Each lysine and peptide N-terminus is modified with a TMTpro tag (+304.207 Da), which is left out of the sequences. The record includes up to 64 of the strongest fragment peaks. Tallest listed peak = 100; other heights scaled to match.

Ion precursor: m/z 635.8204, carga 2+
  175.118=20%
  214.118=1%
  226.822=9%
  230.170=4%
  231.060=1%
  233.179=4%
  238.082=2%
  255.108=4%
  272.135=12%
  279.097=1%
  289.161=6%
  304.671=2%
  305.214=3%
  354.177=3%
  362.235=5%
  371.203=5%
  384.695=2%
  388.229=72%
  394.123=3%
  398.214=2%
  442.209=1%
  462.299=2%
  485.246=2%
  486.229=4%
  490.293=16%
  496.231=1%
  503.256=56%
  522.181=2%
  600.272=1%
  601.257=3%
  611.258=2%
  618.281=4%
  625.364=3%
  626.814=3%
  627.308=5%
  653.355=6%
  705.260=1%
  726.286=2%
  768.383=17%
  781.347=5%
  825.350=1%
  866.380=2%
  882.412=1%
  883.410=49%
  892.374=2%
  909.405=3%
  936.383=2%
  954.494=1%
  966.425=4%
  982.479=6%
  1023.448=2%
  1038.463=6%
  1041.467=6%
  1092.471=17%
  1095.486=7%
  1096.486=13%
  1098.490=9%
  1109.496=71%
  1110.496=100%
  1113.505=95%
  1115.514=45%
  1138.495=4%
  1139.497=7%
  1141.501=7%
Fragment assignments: 175.118 = y(1) +R, 289.161 = y(2) +N, 388.229 = y(3) +V, 503.256 = y(4) +D, 618.281 = y(5) +D, 781.347 = y(6) +Y, 909.405 = y(7) +Q, 362.235 = b(1) +G, 490.293 = b(2) +Q, 653.355 = b(3) +Y, 768.383 = b(4) +D, 883.410 = b(5) +D, 982.479 = b(6) +V, 272.135 = y(2)-NH3, 371.203 = y(3)-NH3, 485.246 = y(4)-H2O, 486.229 = y(4)-NH3, 600.272 = y(5)-H2O, 601.257 = y(5)-NH3, 892.374 = y(7)-NH3, 866.380 = b(5)-NH3, 462.299 = a(2), 625.364 = a(3), 626.814 = parent-H2O^2, 627.308 = parent-NH3^2, 214.118 = VN internal, 231.060 = DD internal, 279.097 = YD internal, 394.123 = YDD internal, 522.181 = QYDD internal, 305.214 = whole tag
Ranking:
#1 GQYDDVNR | 0.99
Formula: C47[13C]7H84N14[15N]2O19
Precursor error: -0.9 ppm
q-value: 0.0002
From protein: Penicillin-binding protein activator LpoB (Bd0220, Q6MR79)
Residues: 50-57
Protein's organism: Bdellovibrio bacteriovorus
Neutral mass: 1269.626 Da
Order taken from the database: none

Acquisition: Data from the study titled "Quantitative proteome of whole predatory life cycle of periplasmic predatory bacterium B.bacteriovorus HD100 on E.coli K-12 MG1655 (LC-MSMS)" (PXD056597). Taxonomy: Bdellovibrio bacteriovorus HD100. Experimental condition: strain: HD100 and K-12 MG1655; material: cell pellet; genotype: wild type; medium: Ca/HEPES buffer. Digestion of the proteins employed trypsin. The peptides were measured on Orbitrap Fusion Lumos.